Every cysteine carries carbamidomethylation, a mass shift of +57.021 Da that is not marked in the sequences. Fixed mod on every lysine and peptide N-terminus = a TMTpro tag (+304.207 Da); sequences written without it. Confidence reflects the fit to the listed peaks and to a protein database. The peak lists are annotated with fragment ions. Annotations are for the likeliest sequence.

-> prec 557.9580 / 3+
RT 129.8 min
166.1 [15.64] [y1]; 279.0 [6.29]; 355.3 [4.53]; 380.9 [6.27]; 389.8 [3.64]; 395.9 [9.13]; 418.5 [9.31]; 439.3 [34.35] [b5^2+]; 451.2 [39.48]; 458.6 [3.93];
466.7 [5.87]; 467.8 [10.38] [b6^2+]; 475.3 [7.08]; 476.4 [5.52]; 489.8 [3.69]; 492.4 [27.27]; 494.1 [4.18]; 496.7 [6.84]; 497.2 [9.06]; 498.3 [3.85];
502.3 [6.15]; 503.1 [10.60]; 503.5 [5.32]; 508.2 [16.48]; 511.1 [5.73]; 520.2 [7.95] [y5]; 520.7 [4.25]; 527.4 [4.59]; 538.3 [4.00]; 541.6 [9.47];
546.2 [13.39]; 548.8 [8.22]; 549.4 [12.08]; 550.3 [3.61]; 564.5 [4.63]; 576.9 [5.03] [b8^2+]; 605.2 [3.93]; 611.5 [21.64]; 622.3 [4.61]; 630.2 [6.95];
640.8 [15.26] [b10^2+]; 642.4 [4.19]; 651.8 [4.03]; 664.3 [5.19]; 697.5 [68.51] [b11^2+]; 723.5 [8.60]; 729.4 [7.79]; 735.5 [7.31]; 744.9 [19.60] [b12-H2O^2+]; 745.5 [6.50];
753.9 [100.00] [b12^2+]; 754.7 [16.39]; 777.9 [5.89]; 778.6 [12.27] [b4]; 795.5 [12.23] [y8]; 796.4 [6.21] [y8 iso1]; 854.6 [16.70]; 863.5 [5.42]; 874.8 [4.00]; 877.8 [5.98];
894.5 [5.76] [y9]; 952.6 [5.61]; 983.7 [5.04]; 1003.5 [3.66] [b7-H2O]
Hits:
  EQSEVGSMGALLF 90%
PTMs: only the fixed ones
Elemental formula: C67[13C]7H119N15[15N]2O24S
Share of listed intensity explained: 44%
Bond coverage: 7 of 12
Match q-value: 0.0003
Source protein: Protein transport protein Sec61 subunit alpha isoform 1 (Sec61a1, P61620)
Protein's organism: Mus musculus
Stretches of unproven order: E1-E4, S7-M8, G9-A10

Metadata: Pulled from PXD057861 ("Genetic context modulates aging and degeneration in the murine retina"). Source organism: Mus musculus. Sample details: material: retina; mixed conditions: nine mouse strains at 4, 12 and 18 months, both sexes, plus pooled carrier channel. Enzyme used for proteolysis: trypsin. The instrument in this experiment was Orbitrap Eclipse; ions were fragmented by CID. MS2 resolution: low (0.5 m/z tolerance).